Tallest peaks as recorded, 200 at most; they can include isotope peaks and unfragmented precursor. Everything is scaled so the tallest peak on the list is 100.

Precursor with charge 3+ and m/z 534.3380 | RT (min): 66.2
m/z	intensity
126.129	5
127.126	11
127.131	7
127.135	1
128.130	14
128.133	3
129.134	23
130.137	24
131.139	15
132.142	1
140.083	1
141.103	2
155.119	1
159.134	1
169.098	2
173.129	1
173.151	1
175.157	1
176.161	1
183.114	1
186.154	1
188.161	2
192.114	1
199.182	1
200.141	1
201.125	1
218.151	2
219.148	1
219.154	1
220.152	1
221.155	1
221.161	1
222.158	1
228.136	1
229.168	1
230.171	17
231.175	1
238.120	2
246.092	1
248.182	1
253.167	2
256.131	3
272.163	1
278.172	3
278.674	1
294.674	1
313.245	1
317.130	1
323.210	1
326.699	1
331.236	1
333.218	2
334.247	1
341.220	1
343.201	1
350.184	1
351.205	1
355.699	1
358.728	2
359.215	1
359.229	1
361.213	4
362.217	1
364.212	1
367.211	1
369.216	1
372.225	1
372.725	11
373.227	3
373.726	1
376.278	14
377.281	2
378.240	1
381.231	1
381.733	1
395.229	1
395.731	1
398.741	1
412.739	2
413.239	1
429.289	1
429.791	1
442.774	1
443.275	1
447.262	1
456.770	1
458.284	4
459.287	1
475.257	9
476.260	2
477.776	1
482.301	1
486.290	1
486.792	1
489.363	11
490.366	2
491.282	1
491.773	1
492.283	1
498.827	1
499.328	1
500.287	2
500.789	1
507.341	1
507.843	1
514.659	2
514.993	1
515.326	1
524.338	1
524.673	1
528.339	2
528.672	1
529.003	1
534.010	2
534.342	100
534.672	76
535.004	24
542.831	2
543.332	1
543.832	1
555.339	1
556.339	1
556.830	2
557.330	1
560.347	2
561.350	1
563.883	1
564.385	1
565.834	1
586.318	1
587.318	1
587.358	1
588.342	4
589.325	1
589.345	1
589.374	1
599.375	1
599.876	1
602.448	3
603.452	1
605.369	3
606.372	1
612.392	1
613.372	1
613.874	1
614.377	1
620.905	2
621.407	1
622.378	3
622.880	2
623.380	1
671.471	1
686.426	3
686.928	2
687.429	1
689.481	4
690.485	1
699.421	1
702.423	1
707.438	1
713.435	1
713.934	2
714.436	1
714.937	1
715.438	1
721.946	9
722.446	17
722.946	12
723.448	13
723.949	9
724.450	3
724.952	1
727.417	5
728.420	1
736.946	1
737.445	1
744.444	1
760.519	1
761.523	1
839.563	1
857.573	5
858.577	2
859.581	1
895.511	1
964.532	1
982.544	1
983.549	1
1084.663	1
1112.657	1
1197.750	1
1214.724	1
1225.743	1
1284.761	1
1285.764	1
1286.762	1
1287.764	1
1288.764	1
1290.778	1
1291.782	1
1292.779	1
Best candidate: [+229.1629]-MNLRPASLIK[+229.1629] (prob. 0.99)
PTMs: a TMT 6/10/11-plex tag on the N-terminus and a TMT 6/10/11-plex tag on K10
Calculated mass: 1599.9900 Da
Precursor mass error: +1.3 ppm
Matched intensity: 76%
Backbone bonds with an ion: 9 of 9
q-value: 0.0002
Observed mass: 1599.992 Da
Order taken from the database: none
Annotation:
126.13	reporter ion
127.13	reporter ion
127.13	reporter ion
127.14	reporter ion
128.13	reporter ion
128.13	reporter ion
129.13	reporter ion
130.14	reporter ion
131.14	reporter ion
132.14	reporter ion isotope
141.10	internal PA-CO
169.10	internal PA
173.13	internal SL-CO
183.11	internal SL-H2O
200.14	internal NL-CO
201.13	internal SL
228.14	internal NL
230.17	tag ion
231.18	tag ion isotope
238.12	internal PAS-H2O
256.13	internal PAS
272.16	internal ASL
333.22	a1
361.21	b1
362.22	b1 isotope
364.21	b4-NH3^2+
369.22	internal PASL
372.73	b4^2+
373.23	b4^2+ isotope
373.73	b4^2+ 2nd isotope
376.28	y1
377.28	y1 isotope
412.74	b5-NH3^2+
413.24	b5-NH3^2+ isotope
429.29	y6^2+
429.79	y6^2+ isotope
447.26	a2
456.77	b6^2+
475.26	b2
476.26	b2 isotope
482.30	internal PASLI
489.36	y2
490.37	y2 isotope
491.28	b7-H2O^2+
491.77	b7-NH3^2+
498.83	y7-NH3^2+
499.33	y7-NH3^2+ isotope
500.29	b7^2+
500.79	b7^2+ isotope
507.34	y7^2+
507.84	y7^2+ isotope
528.34	parent-H2O^3+
528.67	parent-H2O^3+ isotope
529.00	parent-H2O^3+ 2nd isotope
534.34	parent^3+
534.67	parent^3+ isotope
535.00	parent^3+ 2nd isotope
556.83	b8^2+
557.33	b8^2+ isotope
560.35	a3
561.35	a3 isotope
563.88	y8^2+
564.39	y8^2+ isotope
588.34	b3
589.35	b3 isotope
602.45	y3
603.45	y3 isotope
612.39	y9-NH3^2+
613.37	b9^2+
613.87	b9^2+ isotope
614.38	b9^2+ 2nd isotope
620.91	y9^2+
621.41	y9^2+ isotope
671.47	y4-H2O
689.48	y4
690.49	y4 isotope
727.42	b4-NH3
728.42	b4-NH3 isotope
744.44	b4
760.52	y5
761.52	y5 isotope
839.56	y6-H2O
857.57	y6
858.58	y6 isotope
859.58	y6 2nd isotope
895.51	b6-NH3
982.54	b7-NH3
983.55	b7-NH3 isotope
1084.66	a8
1112.66	b8
1225.74	b9

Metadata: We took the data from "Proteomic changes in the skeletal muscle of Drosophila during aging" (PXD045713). The sample was taken from Drosophila melanogaster. Conditions of this sample: run type: fraction series; strain: w1118; material: thorax (skeletal muscle), male; mixed conditions: age 1 week and 8 weeks; fraction: 15. Proteins were digested with trypsin. Spectra from Orbitrap Fusion, fragmentation method HCD.